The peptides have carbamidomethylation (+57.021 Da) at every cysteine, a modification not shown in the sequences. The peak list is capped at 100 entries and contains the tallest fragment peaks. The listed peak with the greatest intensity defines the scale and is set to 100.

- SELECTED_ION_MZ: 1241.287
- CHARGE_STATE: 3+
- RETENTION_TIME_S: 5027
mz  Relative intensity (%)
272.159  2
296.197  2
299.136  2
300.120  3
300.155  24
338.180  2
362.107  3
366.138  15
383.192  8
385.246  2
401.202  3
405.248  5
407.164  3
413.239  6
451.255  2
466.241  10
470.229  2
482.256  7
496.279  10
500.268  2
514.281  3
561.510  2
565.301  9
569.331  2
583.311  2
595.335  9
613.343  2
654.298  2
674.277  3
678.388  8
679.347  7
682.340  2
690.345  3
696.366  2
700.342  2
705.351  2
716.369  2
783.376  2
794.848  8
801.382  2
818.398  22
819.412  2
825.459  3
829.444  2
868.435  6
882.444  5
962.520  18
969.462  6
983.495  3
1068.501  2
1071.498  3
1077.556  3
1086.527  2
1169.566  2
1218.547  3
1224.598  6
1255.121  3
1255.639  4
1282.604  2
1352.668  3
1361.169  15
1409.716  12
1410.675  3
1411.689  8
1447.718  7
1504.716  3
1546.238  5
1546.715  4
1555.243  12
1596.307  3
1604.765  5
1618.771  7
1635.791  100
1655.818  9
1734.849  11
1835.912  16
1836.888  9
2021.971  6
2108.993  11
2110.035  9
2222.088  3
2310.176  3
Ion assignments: 1635.79 y13+ | 300.16 b3+ | 818.40 y13++ | 962.52 y7+ | 1835.91 y15+ | 1361.17 y23++ | 1555.24 y27++ | 1409.72 y11+ | 2108.99 y17+ | 1734.85 y14+ | 496.28 b5-H2O+ | 466.24 y3+ | 595.34 b6-H2O+ | 565.30 y4+ | 383.19 internal-VPEG | 678.39 y5+ | 1411.69 y24++ | 1618.77 y13-NH3+ | 413.24 b4+ | 2021.97 y16+ | 1224.60 y9+ | 1604.77 y28++ | 1546.24 y27-H2O++ | 882.44 b9-H2O+ | 1546.72 y27-NH3++ | 983.50 b10-H2O+ | 300.12 internal-PDS | 514.28 b5+ | 1504.72 y26++ | 825.46 y6+ | 1352.67 y10+ | 1077.56 y8+ | 401.20 internal-GELT | 2222.09 y18+ | 674.28 internal-PEGQFD | 1255.12 y21++ | 829.44 b8+ | 1282.60 b13-H2O+ | 705.35 y11++ | 338.18 y2+ | 385.25 a4+ | 272.16 a3+
Suggested sequence: LGELTVTDATPDSLSLSWTVPEGQFDHFLVQYR
Assignment confidence: confident
Calculated mass: 3720.8312 Da | Share of listed intensity explained: 71% | Backbone bonds with an ion: 25 of 32 | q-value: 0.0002 | From protein: Tenascin-X (TNXB, P22105) | Protein's organism: Homo sapiens | Observed mass: 3720.839 Da

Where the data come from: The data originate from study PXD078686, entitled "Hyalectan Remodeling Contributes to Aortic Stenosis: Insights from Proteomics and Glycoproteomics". Material from Homo sapiens was analysed. Sample details: material: aortic valve leaflet; extract: 4 M guanidine hydrochloride extract (core matrisome), deglycosylated. The proteins were cleaved with trypsin. Fragmentation: HCD; instrument: Q Exactive HF.